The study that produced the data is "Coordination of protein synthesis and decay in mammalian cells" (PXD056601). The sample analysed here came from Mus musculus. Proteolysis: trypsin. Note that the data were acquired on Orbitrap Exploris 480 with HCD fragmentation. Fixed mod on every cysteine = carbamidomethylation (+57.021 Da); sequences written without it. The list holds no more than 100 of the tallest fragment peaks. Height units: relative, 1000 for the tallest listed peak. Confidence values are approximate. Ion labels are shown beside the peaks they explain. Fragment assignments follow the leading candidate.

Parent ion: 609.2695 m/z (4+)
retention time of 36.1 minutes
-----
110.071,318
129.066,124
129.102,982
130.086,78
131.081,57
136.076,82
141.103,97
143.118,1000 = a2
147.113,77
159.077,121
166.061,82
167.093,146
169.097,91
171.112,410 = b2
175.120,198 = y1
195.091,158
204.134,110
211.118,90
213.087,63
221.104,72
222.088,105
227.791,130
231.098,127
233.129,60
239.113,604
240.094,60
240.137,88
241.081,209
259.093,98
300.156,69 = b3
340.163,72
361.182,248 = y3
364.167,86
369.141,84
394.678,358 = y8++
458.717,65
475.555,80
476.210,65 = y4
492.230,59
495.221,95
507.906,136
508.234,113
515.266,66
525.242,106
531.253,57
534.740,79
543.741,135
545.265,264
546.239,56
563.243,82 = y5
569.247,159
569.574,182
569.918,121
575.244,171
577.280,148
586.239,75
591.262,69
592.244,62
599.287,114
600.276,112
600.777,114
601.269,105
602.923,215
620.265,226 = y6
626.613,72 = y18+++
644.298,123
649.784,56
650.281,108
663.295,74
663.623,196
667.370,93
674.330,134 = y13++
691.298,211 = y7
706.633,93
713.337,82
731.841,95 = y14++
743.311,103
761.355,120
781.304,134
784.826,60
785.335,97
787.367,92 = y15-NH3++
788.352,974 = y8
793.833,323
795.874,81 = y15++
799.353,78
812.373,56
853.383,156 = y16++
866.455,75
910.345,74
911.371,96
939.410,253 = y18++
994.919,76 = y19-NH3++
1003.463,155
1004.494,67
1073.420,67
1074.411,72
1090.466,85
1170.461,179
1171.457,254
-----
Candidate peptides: {"AVEEQGDDQDSEKSKPAGSDGER": "99%"}
Mods: none | Elemental formula: C95H152N30O45 | Intensity explained: 32% | From protein: Heterogeneous nuclear ribonucleoprotein U-like protein 2 (Hnrnpul2, Q00PI9) | Organism: Mus musculus | Measured neutral mass: 2433.049 Da